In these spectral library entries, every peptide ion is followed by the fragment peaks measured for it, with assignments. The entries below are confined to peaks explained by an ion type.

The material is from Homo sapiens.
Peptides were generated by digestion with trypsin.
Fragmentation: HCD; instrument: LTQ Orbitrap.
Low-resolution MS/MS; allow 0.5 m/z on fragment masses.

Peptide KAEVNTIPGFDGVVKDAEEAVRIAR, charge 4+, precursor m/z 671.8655
- (228.17,10.3) (y(2)-18)
- (311.22,12.4) (b(3)-18)
- (329.18,8.8) (b(3))
- (343.18,12.4) (y(6)^2)
- (407.75,8.5) (y(7)^2)
- (410.22,8.1) (b(4)-18)
- (428.23,21.9) (b(4))
- (507.79,27.0) (y(9)^2)
- (525.27,13.4) (b(5)-17)
- (542.30,14.3) (b(5))
- (565.32,36.9) (y(10)^2)
- (606.36,8.8) (b(12)-18^2)
- (614.32,9.2) (y(5))
- (626.34,21.4) (b(6)-17)
- (629.35,46.2) (y(11)^2)
- (643.32,41.6) (b(6))
- (643.68,70.3) (y(18)^3)
- (678.91,54.2) (y(12)^2)
- (728.46,18.3) (y(13)^2 or a(7))
- (738.43,16.0) (b(7)-18)
- (756.43,39.5) (b(7))
- (756.87,62.1) (y(14)^2)
- (814.45,37.8) (y(7))
- (888.04,12.0) (y(16)^2)
- (916.47,35.4) (y(17)^2)
- (965.04,100.0) (y(18)^2)
- (1014.63,15.1) (y(9))
- (1015.54,10.2) (y(9)+i)
- (1076.61,15.9) (b(21)-18^2)
- (1112.53,9.9) (y(10)-17)
- (1229.61,12.5) (b(12))
Conf.: very high

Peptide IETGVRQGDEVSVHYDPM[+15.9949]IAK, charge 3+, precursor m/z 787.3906
- (215.13,34.3) (a(2))
- (218.13,48.7) (y(2))
- (243.10,39.1) (b(2))
- (331.20,21.2) (y(3))
- (495.76,39.2) (y(8)^2)
- (543.27,24.3) (b(10)^2)
- (575.36,82.5) (y(5))
- (627.37,15.1) (b(12)-18^2)
- (636.27,20.8) (b(12)^2)
- (690.34,25.2) (y(6))
- (745.37,17.8) (b(14)-18^2)
- (754.42,39.4) (b(14)^2)
- (836.40,35.2) (b(15)^2 or y(7)-17)
- (853.39,44.6) (y(7))
- (854.42,21.3) (y(7)+i)
- (884.50,27.5) (b(16)-18^2)
- (893.41,100.0) (b(16)^2)
- (928.49,18.7) (a(9))
- (942.45,22.9) (b(17)^2)
- (956.45,87.9) (b(9))
- (957.52,31.2) (b(9)+i)
- (973.47,16.8) (y(8)-17)
- (990.43,26.3) (y(8))
- (1015.49,50.7) (b(18)^2)
- (1085.52,66.3) (b(10))
- (1086.48,41.8) (b(10)+i)
- (1184.60,28.9) (b(11))
- (1185.41,21.0) (b(11)+i)
- (1253.57,29.5) (b(12)-18)
- (1254.57,24.9) (b(12)-18+i)
- (1271.60,57.0) (b(12))
- (1272.60,31.9) (b(12)+i)
- (1370.71,83.5) (b(13))
- (1371.68,48.5) (b(13)+i)
- (1507.72,15.1) (b(14))
Conf.: very high

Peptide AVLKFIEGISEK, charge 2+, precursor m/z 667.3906
- (363.12,52.7) (y(3))
- (533.21,42.9) (y(5))
- (559.35,42.4) (b(5))
- (662.31,25.2) (y(6))
- (757.36,26.6) (y(7)-18)
- (775.40,41.6) (y(7))
- (801.48,23.4) (b(7))
- (905.44,23.8) (y(8)-17)
- (922.46,100.0) (y(8))
- (923.46,43.4) (y(8)+i)
- (1050.55,35.1) (y(9))
Conf.: very high

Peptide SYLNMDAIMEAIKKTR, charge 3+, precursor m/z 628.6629
- (223.13,100.0) (a(2))
- (251.09,29.4) (b(2))
- (276.13,3.8) (y(2))
- (364.22,3.4) (b(3))
- (404.29,10.5) (y(3))
- (488.78,6.0) (y(8)^2)
- (514.37,2.6) (y(4)-18)
- (515.34,2.8) (y(4)-17)
- (532.34,13.4) (y(4))
- (533.34,5.4) (y(4)+i)
- (545.32,11.4) (y(9)^2 or y(14)^3)
- (580.81,10.2) (y(10)^2)
- (638.34,10.4) (y(11)^2)
- (645.41,8.7) (y(5))
- (646.42,4.3) (y(5)+i)
- (703.85,8.1) (y(12)^2)
- (716.50,17.3) (y(6))
- (717.55,6.0) (y(6)+i)
- (760.93,9.3) (y(13)^2)
- (817.48,6.2) (y(14)^2)
- (845.53,22.4) (y(7))
- (846.53,10.7) (y(7)+i)
- (976.58,46.3) (y(8))
- (1089.65,18.5) (y(9))
- (1090.62,8.3) (y(9)+i)
- (1160.68,12.1) (y(10))
- (1161.70,8.4) (y(10)+i)
- (1275.71,12.2) (y(11))
- (1276.65,9.7) (y(11)+i)
- (1406.72,3.7) (y(12))
Conf.: very high

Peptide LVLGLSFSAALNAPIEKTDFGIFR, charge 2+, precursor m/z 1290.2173
- (213.21,28.1) (b(2))
- (322.13,22.0) (y(2))
- (355.31,13.3) (a(4))
- (383.24,28.9) (b(4))
- (468.26,22.9) (a(5))
- (492.29,25.2) (y(4))
- (496.30,12.5) (b(5))
- (639.36,100.0) (y(5))
- (640.39,41.2) (y(5)+i)
- (730.37,14.1) (b(7))
- (754.38,13.6) (y(6))
- (983.53,29.6) (y(8))
- (984.50,16.6) (y(8)+i)
- (1112.53,12.5) (y(9))
- (1304.74,13.2) (y(11)-18)
- (1322.68,81.0) (y(11))
- (1323.64,53.5) (y(11)+i)
- (1393.77,47.1) (y(12))
- (1394.75,46.5) (y(12)+i)
- (1467.92,11.7) (b(15))
- (1490.74,26.7) (y(13)-17)
- (1491.74,15.6) (y(13)-17+i)
- (1507.83,47.4) (y(13))
- (1508.81,35.8) (y(13)+i)
- (1620.84,37.3) (y(14))
- (1621.84,26.3) (y(14)+i)
- (1691.86,19.6) (y(15))
- (1849.99,25.3) (y(17))
- (1850.97,27.6) (y(17)+i)
- (1996.95,11.9) (y(18))
- (1997.90,17.0) (y(18)+i)
Conf.: very high